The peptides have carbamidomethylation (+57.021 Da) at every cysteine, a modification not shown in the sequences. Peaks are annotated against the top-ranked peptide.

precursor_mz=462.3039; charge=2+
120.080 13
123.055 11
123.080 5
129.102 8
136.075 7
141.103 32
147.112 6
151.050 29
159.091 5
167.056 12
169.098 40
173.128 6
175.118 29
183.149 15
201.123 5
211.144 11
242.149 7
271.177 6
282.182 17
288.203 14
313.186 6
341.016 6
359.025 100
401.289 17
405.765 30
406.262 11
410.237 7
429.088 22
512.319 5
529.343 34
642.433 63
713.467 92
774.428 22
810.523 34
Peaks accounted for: 141.103 -> internal PA-CO, 169.098 -> internal PA, 175.118 -> y1, 183.149 -> a2, 211.144 -> b2, 242.149 -> internal LQ, 271.177 -> y2-NH3, 282.182 -> b3, 288.203 -> y2, 313.186 -> internal ALQ, 401.289 -> y3, 405.765 -> y7^2, 410.237 -> internal PALQ, 512.319 -> y4-NH3, 529.343 -> y4, 642.433 -> y5, 713.467 -> y6, 810.523 -> y7
Sequence: LPALQILR
Conf.: very high, 99%
Modified residues: none
Elemental formula: C43H78N12O10
Monoisotopic mass: 922.5964 Da
Explained intensity: 63%

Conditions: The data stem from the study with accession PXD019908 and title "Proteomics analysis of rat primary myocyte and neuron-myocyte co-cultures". Species of origin: Rattus norvegicus. The protease here was trypsin. Instrument of acquisition: Q Exactive.